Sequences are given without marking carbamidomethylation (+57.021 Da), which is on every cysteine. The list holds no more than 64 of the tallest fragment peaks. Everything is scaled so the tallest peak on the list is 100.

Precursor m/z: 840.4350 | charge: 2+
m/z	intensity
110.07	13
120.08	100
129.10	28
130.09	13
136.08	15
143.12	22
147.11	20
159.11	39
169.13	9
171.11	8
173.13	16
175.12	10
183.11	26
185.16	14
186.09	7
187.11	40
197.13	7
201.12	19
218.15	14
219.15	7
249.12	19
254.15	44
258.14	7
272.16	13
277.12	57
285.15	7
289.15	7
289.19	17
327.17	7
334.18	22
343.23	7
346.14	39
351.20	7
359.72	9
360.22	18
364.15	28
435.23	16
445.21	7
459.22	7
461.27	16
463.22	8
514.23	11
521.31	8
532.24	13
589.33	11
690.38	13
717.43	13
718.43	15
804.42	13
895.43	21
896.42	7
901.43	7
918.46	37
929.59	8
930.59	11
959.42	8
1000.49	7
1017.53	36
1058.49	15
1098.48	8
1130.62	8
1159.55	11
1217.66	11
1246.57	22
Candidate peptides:
  SVFESIVNNTQTAAAK (prob. 0.99)
Modifications: none | Molecular formula: C72H118N20O26 | Explained intensity: 60% | Bonds covered: 14 of 15 | Protein match: RanBD1 domain-containing protein (NCU06644, Q1K6W4) | Residues: 432-447 | Organism: Neurospora crassa | Stretches of unproven order: S1-V2
Assigned peaks:
y1 147.11
y2 218.15
y3 289.19
y4 360.22
y5 461.27
y6 589.33
y7 690.38
y8 804.42
y9 918.46
y10 1017.53
y11 1130.62
y12 1217.66
b2 187.11
b3 334.18
b4 463.22
y1-H2O 129.10
y1-NH3 130.09
y2-NH3 201.12
y3-NH3 272.16
y9-NH3 901.43
b4-H2O 445.21
b5-H2O 532.24
a2 159.11
internal FE-CO 249.12
internal FE 277.12
internal FES-H2O 346.14
internal FES 364.15
imm F 120.08

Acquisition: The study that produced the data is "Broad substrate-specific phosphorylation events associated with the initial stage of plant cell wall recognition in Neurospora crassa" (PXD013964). Species of origin: Neurospora crassa. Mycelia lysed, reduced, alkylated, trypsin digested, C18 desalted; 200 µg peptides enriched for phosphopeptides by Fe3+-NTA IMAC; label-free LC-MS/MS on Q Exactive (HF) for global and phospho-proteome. Sample conditions: strain: FGSC 2489; genotype: wild type; medium: Vogel's salts, pre-grown on 2% sucrose; treatment: glucomannodextrins; dose: 2 mM; time: 2 minute. The peptides result from digestion with trypsin.